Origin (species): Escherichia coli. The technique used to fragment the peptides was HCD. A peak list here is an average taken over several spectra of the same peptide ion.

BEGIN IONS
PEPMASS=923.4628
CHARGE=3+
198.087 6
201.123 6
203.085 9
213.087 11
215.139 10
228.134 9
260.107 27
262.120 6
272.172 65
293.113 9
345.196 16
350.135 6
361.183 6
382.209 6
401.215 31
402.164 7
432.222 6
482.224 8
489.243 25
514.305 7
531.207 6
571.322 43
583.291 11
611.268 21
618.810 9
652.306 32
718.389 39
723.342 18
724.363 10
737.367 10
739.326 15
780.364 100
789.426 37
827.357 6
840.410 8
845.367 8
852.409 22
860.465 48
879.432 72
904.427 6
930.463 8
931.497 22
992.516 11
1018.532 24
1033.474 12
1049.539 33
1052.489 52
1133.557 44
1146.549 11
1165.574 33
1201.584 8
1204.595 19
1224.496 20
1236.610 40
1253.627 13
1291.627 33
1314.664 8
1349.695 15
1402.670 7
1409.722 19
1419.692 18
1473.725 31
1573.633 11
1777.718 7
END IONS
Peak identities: 272.172 y2+, 401.215 y3+, 571.322 y5+, 718.389 y6+, 789.426 y7+, 860.465 y8+, 931.497 y9+, 1018.532 y10+, 1133.557 y11+, 1204.595 y12+, 1291.627 y13+, 1419.692 y14+, 213.087 b2+, 482.224 b5+, 611.268 b6+, 739.326 b7+, 852.409 b8+, 1052.489 b10+, 1165.574 b11+, 1236.610 b12+, 1349.695 b13+, 1402.670 y14-NH3+, 361.183 int. AAAF, 402.164 int. QSAD
Peptide call: PDPTAEQLAEIAIQSADSAAAFGIEPR
Confidence in the match: near certain, 99%
Alternatives: none
PTMs: none | Elemental formula: C120H190N32O43 | Theoretical neutral mass: 2767.3665 Da | Share of listed intensity explained: 51% | Order taken from the database: P1-D2, P3-A5, A9-E10, G23-I24, P26-R27